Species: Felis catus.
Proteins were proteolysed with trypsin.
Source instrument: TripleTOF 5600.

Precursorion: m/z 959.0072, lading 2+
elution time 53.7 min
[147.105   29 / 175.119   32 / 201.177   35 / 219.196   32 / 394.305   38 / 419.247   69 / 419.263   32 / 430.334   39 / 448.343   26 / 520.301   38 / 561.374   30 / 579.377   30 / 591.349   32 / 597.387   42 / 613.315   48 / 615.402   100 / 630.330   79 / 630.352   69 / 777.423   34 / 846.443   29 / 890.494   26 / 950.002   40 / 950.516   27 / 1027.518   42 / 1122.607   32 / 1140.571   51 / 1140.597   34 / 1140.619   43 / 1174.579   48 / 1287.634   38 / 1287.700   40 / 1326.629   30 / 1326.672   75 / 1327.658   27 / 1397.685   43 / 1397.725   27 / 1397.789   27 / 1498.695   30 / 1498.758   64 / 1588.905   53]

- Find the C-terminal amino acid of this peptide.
  Arginine [R].

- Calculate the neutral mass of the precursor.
  With 1.00728 as the proton mass, (m/z − 1.00728) × 2 = 1916.000 Da.

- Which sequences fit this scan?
  [+304.2054]-NTAWSYFLPMLNR, firm, 99%

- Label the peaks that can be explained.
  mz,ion
175.12,y1
419.26,b1
520.30,b2
591.35,b3
613.32,y5-NH3
630.33,y5
777.42,b4
846.44,b5-H2O
890.49,y7
950.00,parent-H2O^2
1027.52,b6
1140.60,y9
1174.58,b7
1326.67,y10
1397.69,y11
1498.76,y12

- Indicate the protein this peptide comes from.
  V-type proton ATPase subunit H (ATP6V1H, A0ABI7XEG8), residues 120 to 132.

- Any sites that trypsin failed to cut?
  None.

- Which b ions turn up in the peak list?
  b1, b2, b3, b4, b6 and b7.

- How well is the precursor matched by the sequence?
  Calculated m/z: 959.0033; error: +4.0 ppm.